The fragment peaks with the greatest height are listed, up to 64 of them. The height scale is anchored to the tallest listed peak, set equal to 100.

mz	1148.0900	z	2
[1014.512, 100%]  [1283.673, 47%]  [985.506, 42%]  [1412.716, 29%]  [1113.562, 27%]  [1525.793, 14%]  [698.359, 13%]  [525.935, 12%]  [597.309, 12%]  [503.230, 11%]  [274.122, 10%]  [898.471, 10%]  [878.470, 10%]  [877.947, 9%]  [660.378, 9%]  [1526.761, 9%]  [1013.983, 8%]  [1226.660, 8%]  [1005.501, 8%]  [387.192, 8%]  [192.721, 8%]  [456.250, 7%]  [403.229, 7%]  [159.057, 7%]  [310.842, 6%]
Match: (-17.03)-QRLC(+57.02)TQLEGLQSTVTGHVER, 90%
Formula: C95H159N31O33S; Precursor mass error: +9.5 ppm; Observed mass: 2294.165 Da
Ions assigned: [(274.122, "int LC(+57.02)"), (403.229, "y3"), (503.230, "int LC(+57.02)TQ"), (597.309, "y5"), (698.359, "y6"), (877.947, "y16(2+)"), (898.471, "y8"), (985.506, "y9"), (1005.501, "y18-18(2+)"), (1014.512, "y18(2+)"), (1113.562, "y10"), (1226.660, "y11"), (1283.673, "y12"), (1412.716, "y13"), (1525.793, "y14")]

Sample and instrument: The material is from Homo sapiens. Conditions of this sample: material: cord blood-derived erythroid cells; fraction: SCX fraction 3; method: Q Exactive, label-free. Peptides were fragmented with HCD.